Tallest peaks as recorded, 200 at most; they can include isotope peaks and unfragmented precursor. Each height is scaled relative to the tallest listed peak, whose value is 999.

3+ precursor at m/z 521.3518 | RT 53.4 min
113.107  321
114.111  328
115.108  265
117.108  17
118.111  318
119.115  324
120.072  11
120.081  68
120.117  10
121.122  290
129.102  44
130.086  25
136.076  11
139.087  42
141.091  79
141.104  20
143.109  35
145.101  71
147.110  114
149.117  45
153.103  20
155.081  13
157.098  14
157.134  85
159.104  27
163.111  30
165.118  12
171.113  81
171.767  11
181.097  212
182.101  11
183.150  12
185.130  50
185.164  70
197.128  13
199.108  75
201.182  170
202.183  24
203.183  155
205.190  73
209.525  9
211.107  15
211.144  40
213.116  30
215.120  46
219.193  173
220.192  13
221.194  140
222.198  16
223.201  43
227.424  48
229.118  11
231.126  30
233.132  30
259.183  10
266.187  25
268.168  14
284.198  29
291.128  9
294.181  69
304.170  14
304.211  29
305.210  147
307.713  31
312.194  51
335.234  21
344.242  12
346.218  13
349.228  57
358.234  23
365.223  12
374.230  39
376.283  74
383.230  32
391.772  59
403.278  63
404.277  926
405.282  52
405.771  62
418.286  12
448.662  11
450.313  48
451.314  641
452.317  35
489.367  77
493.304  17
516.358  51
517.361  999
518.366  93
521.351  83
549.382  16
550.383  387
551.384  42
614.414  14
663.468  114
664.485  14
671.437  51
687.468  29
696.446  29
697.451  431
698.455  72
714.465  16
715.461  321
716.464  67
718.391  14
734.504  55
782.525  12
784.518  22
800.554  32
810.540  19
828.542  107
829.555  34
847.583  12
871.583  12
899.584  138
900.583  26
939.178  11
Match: [iTRAQ8plex]-VIPTLALVK[iTRAQ8plex]
Est. probability: 0.99
Not ruled out: none found
Chemical formula: C60[13C]14H132N16[15N]2O17 | Matched intensity: 71% | Bond coverage: 8 of 8 | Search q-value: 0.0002
Ions assigned: 451.314 is y1, 550.383 is y2, 663.468 is y3, 734.504 is y4, 847.583 is y5, 404.277 is b1, 517.361 is b2, 614.414 is b3, 715.461 is b4, 828.542 is b5, 899.584 is b6, 697.451 is b4-H2O, 810.540 is b5-H2O, 376.283 is a1, 489.367 is a2, 687.468 is a4, 800.554 is a5, 871.583 is a6, 521.351 is p+++, 171.113 is PT-CO internal, 181.097 is PT-H2O internal, 199.108 is PT internal, 211.144 is IP internal, 305.210 is intact tag, 113.107 is tag reporter, 114.111 is tag reporter, 115.108 is tag reporter, 117.108 is tag reporter, 118.111 is tag reporter, 119.115 is tag reporter, 120.117 is tag reporter, 121.122 is tag reporter, 182.101 is PT-H2O internal M+1, 405.282 is b1 M+1, 452.317 is y1 M+1, 518.366 is b2 M+1, 551.384 is y2 M+1, 698.455 is b4-H2O M+1, 716.464 is b4 M+1, 900.583 is b6 M+1

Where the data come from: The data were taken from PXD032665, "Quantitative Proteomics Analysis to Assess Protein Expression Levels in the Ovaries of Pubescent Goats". Sample origin: Capra hircus. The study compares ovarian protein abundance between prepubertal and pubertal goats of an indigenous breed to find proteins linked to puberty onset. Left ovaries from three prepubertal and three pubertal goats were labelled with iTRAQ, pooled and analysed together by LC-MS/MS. The protease used was trypsin. These spectra were measured on Q Exactive HF.